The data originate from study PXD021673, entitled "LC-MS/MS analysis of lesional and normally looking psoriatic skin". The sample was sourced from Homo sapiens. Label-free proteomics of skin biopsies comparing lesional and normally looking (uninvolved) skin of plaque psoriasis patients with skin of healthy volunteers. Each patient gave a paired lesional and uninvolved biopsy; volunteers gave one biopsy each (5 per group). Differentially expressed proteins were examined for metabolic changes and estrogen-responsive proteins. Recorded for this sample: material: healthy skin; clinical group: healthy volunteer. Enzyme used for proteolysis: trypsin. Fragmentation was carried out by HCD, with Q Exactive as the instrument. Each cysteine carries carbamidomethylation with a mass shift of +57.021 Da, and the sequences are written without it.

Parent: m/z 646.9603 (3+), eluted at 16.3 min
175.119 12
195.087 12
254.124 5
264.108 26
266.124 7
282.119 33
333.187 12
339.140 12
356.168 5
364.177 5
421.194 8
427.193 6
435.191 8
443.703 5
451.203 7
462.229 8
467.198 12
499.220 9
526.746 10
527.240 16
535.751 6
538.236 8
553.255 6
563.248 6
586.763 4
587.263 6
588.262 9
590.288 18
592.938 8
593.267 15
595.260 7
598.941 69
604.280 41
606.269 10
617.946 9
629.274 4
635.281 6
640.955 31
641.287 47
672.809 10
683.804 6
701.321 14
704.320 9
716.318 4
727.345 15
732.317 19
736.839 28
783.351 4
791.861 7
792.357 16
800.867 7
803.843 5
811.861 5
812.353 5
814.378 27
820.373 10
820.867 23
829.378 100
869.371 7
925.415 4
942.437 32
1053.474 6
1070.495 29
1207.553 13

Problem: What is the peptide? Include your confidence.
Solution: SGHGQAGHHQQSHQESAR 99%

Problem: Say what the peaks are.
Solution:
- 175.119: y1
- 195.087: internal-GH
- 254.124: a3
- 264.108: b3-H2O
- 266.124: internal-HQ
- 282.119: b3
- 333.187: y3
- 339.140: b4
- 364.177: y6²⁺
- 435.191: b9²⁺
- 462.229: y4
- 467.198: b5
- 499.220: b10²⁺
- 526.746: y9-H2O²⁺
- 527.240: y9-NH3²⁺
- 535.751: y9²⁺
- 538.236: b6
- 553.255: y15³⁺
- 563.248: b11²⁺
- 590.288: y5
- 595.260: b7
- 598.941: y16³⁺
- 604.280: y10²⁺
- 617.946: y17³⁺
- 640.955: prec-H2O³⁺
- 641.287: prec-NH3³⁺
- 672.809: y11²⁺
- 701.321: y12²⁺
- 704.320: a8
- 727.345: y6
- 732.317: b8
- 736.839: y13²⁺
- 791.861: y14-H2O²⁺
- 792.357: y14-NH3²⁺
- 800.867: y14²⁺
- 803.843: b15²⁺
- 814.378: y7
- 820.373: y15-H2O²⁺
- 820.867: y15-NH3²⁺
- 829.378: y15²⁺
- 869.371: b9
- 925.415: y8-NH3
- 942.437: y8
- 1053.474: y9-NH3
- 1070.495: y9
- 1207.553: y10